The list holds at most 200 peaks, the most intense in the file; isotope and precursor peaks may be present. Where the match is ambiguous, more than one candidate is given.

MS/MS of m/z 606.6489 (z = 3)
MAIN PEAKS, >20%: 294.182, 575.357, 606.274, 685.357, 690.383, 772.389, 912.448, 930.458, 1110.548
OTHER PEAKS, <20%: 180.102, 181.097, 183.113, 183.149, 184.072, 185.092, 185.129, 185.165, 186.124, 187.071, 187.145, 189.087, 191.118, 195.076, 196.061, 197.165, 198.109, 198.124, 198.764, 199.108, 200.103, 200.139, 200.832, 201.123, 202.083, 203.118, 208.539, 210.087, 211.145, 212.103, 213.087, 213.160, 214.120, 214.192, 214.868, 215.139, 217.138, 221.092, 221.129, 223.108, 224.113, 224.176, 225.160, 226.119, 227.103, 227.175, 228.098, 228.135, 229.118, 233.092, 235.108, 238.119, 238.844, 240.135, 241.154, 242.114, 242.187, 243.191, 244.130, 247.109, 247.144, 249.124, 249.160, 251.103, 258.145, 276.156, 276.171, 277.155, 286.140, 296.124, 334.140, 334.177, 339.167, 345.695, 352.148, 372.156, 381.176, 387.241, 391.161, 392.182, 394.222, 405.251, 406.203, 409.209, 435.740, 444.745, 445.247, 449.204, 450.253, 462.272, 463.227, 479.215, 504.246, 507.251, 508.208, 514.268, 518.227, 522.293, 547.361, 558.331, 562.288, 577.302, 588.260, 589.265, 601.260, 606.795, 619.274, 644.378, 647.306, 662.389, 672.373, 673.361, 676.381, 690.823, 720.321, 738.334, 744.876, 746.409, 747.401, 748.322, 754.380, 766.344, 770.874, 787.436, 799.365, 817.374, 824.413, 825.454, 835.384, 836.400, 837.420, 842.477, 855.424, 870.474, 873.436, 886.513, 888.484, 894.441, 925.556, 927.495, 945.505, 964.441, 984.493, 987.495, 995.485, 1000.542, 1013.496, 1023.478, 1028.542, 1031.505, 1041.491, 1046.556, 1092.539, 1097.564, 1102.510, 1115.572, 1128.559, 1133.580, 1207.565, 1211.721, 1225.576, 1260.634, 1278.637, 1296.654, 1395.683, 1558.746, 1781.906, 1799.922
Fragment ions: 294.182 y2+ +FK, 409.209 y3+ +D, 522.293 y4+ +I, 685.357 y5+ +Y, 772.389 y6+ +S, 873.436 y7+ +T, 930.458 y8+ +G, 1031.505 y9+ +T, 1128.559 y10+ +P, 242.187 b2+ +KL, 405.251 b3+ +Y, 462.272 b4+ +G, 575.357 b5+ +L, 690.383 b6+ +D, 345.695 b6++, 787.436 b7+ +P, 394.222 b7++, 888.484 b8+ +T, 444.745 b8++, 945.505 b9+ +G, 1046.556 b10+ +T, 1133.580 b11+ +S, 1296.654 b12+ +Y, 276.171 y2-H2O+, 277.155 y2-NH3+, 392.182 y3-NH3+, 334.177 y5-H2O++, 754.380 y6-H2O+, 855.424 y7-H2O+, 912.448 y8-H2O+, 1013.496 y9-H2O+, 507.251 y9-H2O++, 1110.548 y10-H2O+, 1225.576 y11-H2O+, 1395.683 y13-H2O+, 1558.746 y14-H2O+, 224.176 b2-H2O+, 225.160 b2-NH3+, 387.241 b3-H2O+, 445.247 b4-NH3+, 558.331 b5-NH3+, 672.373 b6-H2O+, 673.361 b6-NH3+, 870.474 b8-H2O+, 435.740 b8-H2O++, 927.495 b9-H2O+, 1028.542 b10-H2O+, 1115.572 b11-H2O+, 1278.637 b12-H2O+, 214.192 a2+, 547.361 a5+, 662.389 a6+, 181.097 internal PT-H2O, 185.092 internal DP-CO, 189.087 internal TS, 199.108 internal PT, 201.123 internal LD-CO, 213.087 internal DP, 221.092 internal YG, 223.108 internal SY-CO, 229.118 internal LD, 233.092 internal SY-H2O, 251.103 internal SY, 286.140 internal GLD, 334.140 internal TSY-H2O, 352.148 internal TSY, 449.204 internal YGLD, 479.215 internal SYID, 224.113 internal SY-CO M+1, 243.191 b2+ M+1
Hits: {"KLYGLDPTGTSYIDFK": "99%"}
Modified residues: none
Formula: C85H128N18O26
Calculated mass: 1816.9247 Da
Mass error: +0.1 ppm
Explained intensity: 73%
Bonds covered: 13 of 15
From protein: Acetyl-CoA carboxylase, mitochondrial (HFA1, P32874)
Residues: 496-511
Species: Saccharomyces cerevisiae
Observed mass: 1816.925 Da

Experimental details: Organism: Saccharomyces cerevisiae. Proteins were proteolysed with trypsin. Measured on Orbitrap Fusion Lumos. The peak lists were processed by MaxQuant, which moves fragments of known charge to their 1+ m/z.